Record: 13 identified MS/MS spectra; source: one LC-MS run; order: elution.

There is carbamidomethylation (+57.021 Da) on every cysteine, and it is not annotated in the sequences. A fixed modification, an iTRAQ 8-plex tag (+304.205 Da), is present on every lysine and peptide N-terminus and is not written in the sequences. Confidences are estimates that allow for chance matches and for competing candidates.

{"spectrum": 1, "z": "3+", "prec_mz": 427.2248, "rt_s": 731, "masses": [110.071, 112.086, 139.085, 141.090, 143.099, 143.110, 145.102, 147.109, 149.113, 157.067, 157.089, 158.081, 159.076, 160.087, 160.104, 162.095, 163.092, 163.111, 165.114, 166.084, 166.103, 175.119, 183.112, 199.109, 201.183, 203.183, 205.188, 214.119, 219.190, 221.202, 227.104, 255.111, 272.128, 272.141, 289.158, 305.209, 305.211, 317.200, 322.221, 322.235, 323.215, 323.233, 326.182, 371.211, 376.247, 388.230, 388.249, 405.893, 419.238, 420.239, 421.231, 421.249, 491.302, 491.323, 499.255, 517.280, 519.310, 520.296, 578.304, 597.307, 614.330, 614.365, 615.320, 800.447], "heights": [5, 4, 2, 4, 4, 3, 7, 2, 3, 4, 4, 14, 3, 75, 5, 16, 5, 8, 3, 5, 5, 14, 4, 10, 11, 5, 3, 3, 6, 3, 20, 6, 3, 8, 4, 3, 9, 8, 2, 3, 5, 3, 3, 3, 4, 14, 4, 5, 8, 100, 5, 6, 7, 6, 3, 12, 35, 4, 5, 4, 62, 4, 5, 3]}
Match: DVM(ox)PEVNR [99%]
Matched intensity: 49% | Neutral mass: 1278.653 Da
Explained peaks:
y1	175.119
y2	289.158
y3	388.230
y4	517.280
y5	614.330
b1	420.239
b2	519.310
y3-NH3	371.211
y4-H2O	499.255
y5-NH3	597.307
precursor-CH4SO(3+)	405.893
int PE-CO	199.109
int VN	214.119
int PE	227.104
immonium R-NH3	112.086
cleaved tag	305.211

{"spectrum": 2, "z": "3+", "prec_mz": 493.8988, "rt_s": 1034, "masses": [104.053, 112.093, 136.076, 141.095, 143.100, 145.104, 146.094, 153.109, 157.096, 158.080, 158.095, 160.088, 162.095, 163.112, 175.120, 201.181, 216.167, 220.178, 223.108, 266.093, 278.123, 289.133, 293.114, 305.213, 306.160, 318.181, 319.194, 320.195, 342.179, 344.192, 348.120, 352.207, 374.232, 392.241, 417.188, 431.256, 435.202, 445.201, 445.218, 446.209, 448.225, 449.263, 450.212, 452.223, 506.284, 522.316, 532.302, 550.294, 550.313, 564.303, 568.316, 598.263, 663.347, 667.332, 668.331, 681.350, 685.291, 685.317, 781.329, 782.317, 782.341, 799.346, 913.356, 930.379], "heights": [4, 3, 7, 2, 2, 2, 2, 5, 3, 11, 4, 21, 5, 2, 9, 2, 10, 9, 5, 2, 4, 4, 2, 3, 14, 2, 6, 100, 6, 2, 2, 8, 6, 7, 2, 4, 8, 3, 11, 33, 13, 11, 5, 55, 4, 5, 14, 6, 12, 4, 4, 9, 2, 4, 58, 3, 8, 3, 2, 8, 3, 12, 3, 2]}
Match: SGTMNSYEMR [99%]
Matched intensity: 27% | From protein: Calpain-2 catalytic subunit (Capn2, O08529) | Location: 619-628 | Neutral mass: 1478.675 Da
Explained peaks:
y1	175.120
y2	306.160
y3	435.202
y4	598.263
y5	685.291
y6	799.346
y7	930.379
b1	392.241
b2	449.263
b3	550.313
b4	681.350
y1-NH3	158.095
y2-NH3	289.133
y3-H2O	417.188
y6-H2O	781.329
y6-NH3	782.317
y7-NH3	913.356
b2-H2O	431.256
b3-H2O	532.302
b4-H2O	663.347
a3	522.316
immonium M	104.053
immonium Y	136.076
cleaved tag	305.213

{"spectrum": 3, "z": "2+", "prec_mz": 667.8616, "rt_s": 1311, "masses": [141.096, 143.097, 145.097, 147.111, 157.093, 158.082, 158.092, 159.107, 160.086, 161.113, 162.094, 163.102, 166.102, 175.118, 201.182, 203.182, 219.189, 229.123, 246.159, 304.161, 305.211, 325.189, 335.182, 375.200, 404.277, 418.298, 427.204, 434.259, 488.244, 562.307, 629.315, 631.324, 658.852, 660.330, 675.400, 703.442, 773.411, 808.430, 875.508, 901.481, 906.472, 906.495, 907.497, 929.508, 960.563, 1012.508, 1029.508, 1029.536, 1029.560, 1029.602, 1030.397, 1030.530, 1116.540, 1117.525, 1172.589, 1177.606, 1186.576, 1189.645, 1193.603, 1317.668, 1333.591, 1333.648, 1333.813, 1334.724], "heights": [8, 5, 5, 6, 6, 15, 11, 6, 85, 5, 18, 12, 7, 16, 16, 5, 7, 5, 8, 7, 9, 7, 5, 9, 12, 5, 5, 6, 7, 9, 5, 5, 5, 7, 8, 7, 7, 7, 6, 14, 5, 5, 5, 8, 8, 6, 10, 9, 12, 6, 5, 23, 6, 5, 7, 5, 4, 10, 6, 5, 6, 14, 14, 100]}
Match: EQILGDEAR [90%]
Matched intensity: 31% | From protein: Mannosyl-oligosaccharide glucosidase (Mogs, Q80UM7) | Location: 484-492 | Neutral mass: 1333.709 Da
Explained peaks:
y1	175.118
y2	246.159
y3	375.200
y6	660.330
y7	773.411
y8	901.481
b1	434.259
b2	562.307
b3	675.400
y1-NH3	158.092
precursor-H2O(2+)	658.852
precursor	1334.724
cleaved tag	305.211

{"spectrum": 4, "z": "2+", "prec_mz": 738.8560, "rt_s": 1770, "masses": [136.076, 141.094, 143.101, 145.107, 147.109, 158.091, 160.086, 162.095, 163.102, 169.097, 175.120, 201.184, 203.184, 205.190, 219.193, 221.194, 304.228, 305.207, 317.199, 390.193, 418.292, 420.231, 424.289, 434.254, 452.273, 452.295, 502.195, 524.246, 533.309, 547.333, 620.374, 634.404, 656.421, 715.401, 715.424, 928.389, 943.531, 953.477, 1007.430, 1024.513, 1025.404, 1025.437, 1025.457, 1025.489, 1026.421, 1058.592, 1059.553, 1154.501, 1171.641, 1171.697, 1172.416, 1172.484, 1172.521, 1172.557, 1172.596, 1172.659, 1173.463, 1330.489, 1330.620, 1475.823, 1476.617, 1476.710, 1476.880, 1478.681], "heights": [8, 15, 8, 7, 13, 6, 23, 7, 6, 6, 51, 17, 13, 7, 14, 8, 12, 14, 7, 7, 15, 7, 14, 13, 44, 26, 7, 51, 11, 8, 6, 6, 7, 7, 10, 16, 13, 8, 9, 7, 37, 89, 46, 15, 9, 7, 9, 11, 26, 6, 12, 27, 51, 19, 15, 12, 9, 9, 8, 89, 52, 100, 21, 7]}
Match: FPAMSDAYDR [99%]
Matched intensity: 30% | Neutral mass: 1475.697 Da
Explained peaks:
y1	175.120
y4	524.246
y8	928.389
y9	1025.437
b3	620.374
b6	953.477
b7	1024.513
y1-NH3	158.091
y9-H2O	1007.430
a1	424.289
precursor	1476.710
int PAMSD	502.195
immonium Y	136.076

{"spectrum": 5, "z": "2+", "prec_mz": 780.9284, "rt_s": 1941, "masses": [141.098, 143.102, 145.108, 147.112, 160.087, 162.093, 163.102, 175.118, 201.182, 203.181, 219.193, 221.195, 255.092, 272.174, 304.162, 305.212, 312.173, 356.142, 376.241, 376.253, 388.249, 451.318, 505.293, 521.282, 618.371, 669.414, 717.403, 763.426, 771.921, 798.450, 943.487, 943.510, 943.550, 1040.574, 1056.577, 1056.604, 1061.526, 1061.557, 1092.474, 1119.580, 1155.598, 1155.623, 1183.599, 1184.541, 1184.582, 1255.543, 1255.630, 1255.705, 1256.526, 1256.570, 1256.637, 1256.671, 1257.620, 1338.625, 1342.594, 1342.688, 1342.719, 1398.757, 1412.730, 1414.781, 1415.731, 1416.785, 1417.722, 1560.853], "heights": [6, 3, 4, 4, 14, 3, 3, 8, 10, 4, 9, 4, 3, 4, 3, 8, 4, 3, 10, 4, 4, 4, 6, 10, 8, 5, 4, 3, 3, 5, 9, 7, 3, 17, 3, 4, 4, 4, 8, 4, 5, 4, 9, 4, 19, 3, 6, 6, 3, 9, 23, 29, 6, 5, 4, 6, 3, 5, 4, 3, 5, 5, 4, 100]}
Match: TDLEELNLGPR [90%]
Matched intensity: 35% | Neutral mass: 1559.842 Da
Explained peaks:
y1	175.118
y2	272.174
y6	669.414
y7	798.450
y9	1040.574
y10	1155.598
b2	521.282
b4	763.426
b7	1119.580
precursor-H2O(2+)	771.921
precursor	1560.853
cleaved tag	305.212

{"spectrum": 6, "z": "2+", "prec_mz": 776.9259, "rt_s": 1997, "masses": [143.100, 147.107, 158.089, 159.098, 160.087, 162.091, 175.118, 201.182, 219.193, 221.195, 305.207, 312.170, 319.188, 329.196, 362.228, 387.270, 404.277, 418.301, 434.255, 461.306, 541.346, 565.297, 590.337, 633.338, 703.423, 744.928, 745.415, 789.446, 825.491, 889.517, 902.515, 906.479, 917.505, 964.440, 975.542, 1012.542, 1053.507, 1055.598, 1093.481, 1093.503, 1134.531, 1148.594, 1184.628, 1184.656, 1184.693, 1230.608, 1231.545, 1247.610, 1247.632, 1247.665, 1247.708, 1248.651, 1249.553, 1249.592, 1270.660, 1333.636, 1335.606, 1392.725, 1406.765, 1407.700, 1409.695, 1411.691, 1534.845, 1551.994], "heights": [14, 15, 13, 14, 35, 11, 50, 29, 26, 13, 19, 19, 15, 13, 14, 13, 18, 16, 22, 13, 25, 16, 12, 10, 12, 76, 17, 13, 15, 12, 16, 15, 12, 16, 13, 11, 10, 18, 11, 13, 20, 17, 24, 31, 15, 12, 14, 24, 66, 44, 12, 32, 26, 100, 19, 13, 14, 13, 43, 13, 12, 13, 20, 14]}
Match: EMVQNLM(ox)VLR [98%]
Matched intensity: 25% | Neutral mass: 1551.837 Da
Explained peaks:
y1	175.118
y3	387.270
b1	434.255
b2	565.297
b5	906.479
y7-CH4SO	825.491
y9-CH4SO	1055.598
b7-H2O	1148.594
b8-H2O	1247.632
b8-NH3	1248.651
precursor-CH4SO(2+)	744.928

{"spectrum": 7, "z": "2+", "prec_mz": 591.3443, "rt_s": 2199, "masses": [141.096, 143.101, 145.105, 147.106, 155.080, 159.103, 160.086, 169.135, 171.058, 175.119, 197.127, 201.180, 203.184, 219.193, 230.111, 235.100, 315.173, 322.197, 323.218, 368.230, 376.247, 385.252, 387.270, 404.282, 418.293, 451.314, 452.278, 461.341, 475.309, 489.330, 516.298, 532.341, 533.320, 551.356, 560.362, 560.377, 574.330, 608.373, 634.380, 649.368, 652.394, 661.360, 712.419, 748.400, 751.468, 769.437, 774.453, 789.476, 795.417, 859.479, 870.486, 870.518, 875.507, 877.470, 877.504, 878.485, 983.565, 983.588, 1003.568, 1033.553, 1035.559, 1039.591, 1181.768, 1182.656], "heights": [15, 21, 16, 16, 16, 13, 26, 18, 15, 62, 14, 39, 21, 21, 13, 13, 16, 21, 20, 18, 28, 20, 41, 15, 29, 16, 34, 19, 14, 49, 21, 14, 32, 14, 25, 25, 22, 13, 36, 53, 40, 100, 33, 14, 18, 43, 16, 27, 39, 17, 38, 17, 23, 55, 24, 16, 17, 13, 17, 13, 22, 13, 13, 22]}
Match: VFEDIVR [85%] / anything else [15%]
Matched intensity: 13% | From protein: Inositol polyphosphate 5-phosphatase OCRL (Ocrl, Q6NVF0) | Location: 545-551 | Neutral mass: 1180.674 Da
Explained peaks:
y1	175.119
y3	387.270
b1	404.282
b2	551.356
b4	795.417
a3	652.394

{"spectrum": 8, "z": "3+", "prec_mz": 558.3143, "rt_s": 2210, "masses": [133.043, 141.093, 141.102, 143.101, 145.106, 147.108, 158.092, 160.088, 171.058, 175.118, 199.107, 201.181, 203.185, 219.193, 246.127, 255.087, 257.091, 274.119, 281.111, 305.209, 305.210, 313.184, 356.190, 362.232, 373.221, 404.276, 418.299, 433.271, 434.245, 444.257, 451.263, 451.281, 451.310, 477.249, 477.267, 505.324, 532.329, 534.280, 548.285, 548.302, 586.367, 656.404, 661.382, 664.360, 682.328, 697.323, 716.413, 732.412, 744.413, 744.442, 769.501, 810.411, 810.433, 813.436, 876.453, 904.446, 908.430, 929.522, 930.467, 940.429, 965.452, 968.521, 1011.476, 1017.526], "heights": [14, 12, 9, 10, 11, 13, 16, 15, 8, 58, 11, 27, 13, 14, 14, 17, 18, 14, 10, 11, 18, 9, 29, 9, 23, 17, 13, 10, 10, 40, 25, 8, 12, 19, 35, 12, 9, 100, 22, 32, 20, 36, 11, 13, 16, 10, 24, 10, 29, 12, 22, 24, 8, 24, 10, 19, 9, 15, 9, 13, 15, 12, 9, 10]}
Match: GDGPICLVLAPTR [99%]
Matched intensity: 42% | Neutral mass: 1671.921 Da
Explained peaks:
y1	175.118
y3	373.221
y4	444.257
y6	656.404
y7	769.501
y8	929.522
b1	362.232
b2	477.267
b3	534.280
b5	744.413
b6	904.446
b7	1017.526
y1-NH3	158.092
y3-NH3	356.190
a6	876.453
immonium C(cam)	133.043
cleaved tag	305.210

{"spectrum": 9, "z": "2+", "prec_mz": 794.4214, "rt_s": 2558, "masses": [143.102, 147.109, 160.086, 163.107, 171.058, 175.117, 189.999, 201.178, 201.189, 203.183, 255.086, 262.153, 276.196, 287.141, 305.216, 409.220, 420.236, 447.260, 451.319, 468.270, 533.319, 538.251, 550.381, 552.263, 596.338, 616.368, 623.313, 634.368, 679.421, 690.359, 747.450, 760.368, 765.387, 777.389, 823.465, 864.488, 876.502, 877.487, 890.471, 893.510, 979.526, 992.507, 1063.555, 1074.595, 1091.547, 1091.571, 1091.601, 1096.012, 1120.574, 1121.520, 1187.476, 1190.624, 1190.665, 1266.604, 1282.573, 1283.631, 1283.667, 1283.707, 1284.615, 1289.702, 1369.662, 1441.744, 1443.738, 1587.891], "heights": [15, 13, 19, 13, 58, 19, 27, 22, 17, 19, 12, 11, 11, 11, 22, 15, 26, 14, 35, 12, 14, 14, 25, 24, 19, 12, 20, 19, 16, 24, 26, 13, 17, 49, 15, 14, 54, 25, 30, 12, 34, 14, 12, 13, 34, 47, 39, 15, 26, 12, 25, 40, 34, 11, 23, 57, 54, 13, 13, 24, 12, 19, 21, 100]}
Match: YQNLLNEFSR [90%]
Matched intensity: 10% | From protein: Unconventional myosin-Va (Myo5a, Q99104) | Location: 1078-1087 | Neutral mass: 1586.828 Da
Explained peaks:
y1	175.117
y2	262.153
y3	409.220
y6	765.387
y8	992.507
y9	1120.574
b1	468.270
b2	596.338
b4	823.465

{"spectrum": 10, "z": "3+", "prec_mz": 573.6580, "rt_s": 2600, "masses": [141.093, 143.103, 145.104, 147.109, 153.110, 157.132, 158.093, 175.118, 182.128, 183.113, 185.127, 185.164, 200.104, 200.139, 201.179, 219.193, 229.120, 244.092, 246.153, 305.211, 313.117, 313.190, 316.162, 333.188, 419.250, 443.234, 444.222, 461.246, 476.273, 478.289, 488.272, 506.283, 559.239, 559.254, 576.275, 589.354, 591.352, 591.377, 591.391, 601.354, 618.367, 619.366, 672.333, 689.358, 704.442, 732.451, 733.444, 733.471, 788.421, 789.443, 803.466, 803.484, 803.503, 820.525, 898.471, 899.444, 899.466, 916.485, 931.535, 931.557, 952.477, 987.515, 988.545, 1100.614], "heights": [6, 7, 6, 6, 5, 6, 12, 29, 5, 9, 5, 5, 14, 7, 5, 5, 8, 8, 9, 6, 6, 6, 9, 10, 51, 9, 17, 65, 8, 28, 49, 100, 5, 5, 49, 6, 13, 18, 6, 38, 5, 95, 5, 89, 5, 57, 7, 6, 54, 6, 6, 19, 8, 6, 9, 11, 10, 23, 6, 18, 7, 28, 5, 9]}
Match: NSILAQVLDQSAR [99%]
Matched intensity: 82% | From protein: Programmed cell death protein 5 (Pdcd5, P56812) | Location: 41-53 | Neutral mass: 1717.952 Da
Explained peaks:
y1	175.118
y2	246.153
y3	333.188
y4	461.246
y5	576.275
y6	689.358
y7	788.421
y8	916.485
y9	987.515
y10	1100.614
b1	419.250
b2	506.283
b3	619.366
b4	732.451
b5	803.484
b6	931.557
y1-NH3	158.093
y3-NH3	316.162
y4-H2O	443.234
y4-NH3	444.222
y5-NH3	559.254
y6-NH3	672.333
y8-H2O	898.471
y8-NH3	899.466
b2-H2O	488.272
b3-H2O	601.354
a2	478.289
a3	591.377
int LA-CO	157.132
int LA	185.127
int AQ	200.104
int DQ	244.092
cleaved tag	305.211

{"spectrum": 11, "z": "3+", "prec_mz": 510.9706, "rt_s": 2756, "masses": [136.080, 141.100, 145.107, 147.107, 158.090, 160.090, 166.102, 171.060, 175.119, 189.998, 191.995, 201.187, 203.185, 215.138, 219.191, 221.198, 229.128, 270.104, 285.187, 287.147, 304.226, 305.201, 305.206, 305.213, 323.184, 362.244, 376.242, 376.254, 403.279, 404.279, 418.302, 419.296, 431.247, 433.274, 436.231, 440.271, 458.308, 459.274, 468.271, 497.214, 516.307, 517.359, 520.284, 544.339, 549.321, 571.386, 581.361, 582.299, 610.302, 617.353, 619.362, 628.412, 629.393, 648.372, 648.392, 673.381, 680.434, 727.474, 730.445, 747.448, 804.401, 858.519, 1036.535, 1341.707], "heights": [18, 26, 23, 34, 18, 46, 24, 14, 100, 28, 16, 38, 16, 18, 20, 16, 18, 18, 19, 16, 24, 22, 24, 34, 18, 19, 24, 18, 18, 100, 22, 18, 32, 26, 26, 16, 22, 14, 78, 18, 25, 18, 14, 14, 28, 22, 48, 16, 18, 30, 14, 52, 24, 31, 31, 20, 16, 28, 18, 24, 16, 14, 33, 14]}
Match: VPDGMVGLIIGR [99%]
Matched intensity: 25% | Neutral mass: 1529.890 Da
Explained peaks:
y1	175.119
y4	458.308
y5	571.386
y6	628.412
y7	727.474
y8	858.519
b1	404.279
b4	673.381
y1-NH3	158.090
cleaved tag	305.213

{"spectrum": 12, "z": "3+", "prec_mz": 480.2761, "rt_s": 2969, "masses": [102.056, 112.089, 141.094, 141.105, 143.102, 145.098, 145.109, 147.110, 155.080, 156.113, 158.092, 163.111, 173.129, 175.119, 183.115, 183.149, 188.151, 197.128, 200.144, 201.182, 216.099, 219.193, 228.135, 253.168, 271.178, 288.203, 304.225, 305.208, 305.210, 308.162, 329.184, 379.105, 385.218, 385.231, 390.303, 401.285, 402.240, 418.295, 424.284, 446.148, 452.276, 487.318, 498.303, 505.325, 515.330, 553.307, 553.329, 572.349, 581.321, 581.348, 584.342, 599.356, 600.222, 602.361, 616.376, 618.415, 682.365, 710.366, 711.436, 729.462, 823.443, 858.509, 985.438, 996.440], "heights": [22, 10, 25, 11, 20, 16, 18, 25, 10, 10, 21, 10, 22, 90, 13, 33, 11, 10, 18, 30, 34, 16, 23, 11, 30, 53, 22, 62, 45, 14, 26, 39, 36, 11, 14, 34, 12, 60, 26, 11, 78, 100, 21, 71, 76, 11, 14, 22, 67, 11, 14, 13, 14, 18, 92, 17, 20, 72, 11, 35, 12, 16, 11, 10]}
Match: FEELTNLIR [99%]
Matched intensity: 50% | From protein: Eukaryotic translation initiation factor 3 subunit C (Eif3c, Q8R1B4) | Location: 57-65 | Neutral mass: 1437.806 Da
Explained peaks:
y1	175.119
y2	288.203
y3	401.285
y4	515.330
y5	616.376
y6	729.462
y7	858.509
b1	452.276
b2	581.321
b3	710.366
b4	823.443
y1-NH3	158.092
y2-NH3	271.178
y4-NH3	498.303
y5-NH3	599.356
a1	424.284
a2	553.329
a3	682.365
int TN	216.099
int NL	228.135
int LTN	329.184
immonium E	102.056
cleaved tag	305.210

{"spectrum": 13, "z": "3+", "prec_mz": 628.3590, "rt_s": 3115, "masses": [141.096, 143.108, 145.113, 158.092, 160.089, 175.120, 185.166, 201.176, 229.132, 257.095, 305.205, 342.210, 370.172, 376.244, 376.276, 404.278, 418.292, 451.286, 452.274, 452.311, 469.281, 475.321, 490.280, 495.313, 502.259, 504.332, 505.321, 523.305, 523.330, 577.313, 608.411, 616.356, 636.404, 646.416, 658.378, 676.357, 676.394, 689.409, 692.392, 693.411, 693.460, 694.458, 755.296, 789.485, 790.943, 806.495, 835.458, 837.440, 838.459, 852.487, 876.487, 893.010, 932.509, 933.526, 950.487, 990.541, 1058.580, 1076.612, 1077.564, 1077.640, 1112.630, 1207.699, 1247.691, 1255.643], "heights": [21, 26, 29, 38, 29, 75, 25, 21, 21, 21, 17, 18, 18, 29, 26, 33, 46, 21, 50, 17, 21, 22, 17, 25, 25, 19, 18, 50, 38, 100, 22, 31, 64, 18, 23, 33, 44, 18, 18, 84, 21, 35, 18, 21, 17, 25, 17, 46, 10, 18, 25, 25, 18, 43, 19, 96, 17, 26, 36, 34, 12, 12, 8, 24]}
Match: FALGLSGGSLVSMLAR [99%]
Matched intensity: 44% | Neutral mass: 1882.055 Da
Explained peaks:
y1	175.120
y4	490.280
y5	577.313
y6	676.394
y8	876.487
y9	933.526
y10	990.541
y11	1077.564
y13	1247.691
b1	452.274
b3	636.404
b4	693.411
b5	806.495
b10	1207.699
y1-NH3	158.092
y2-NH3	229.132
y3-NH3	342.210
y6-H2O	658.378
b9-H2O	1076.612
a3	608.411

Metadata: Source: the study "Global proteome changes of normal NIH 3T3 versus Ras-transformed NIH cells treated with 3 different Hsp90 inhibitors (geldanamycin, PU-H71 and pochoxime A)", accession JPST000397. This sample is of Mus musculus origin. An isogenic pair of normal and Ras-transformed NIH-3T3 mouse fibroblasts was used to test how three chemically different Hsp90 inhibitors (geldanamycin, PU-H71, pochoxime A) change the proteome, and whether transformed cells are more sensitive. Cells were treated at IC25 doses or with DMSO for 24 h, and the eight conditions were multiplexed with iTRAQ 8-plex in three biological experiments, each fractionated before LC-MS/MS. Sample conditions: material: cultured fibroblast cells; time: 24 h treatment; medium: DMEM with 10% fetal bovine serum; mixed in run: normal NIH-3T3 and Ras-transformed NIH-3T3 cells treated with vehicle (DMSO), geldanamycin, PU-H71 or pochoxime A. Protease for the digest: trypsin. Spectrometer: TripleTOF 5600.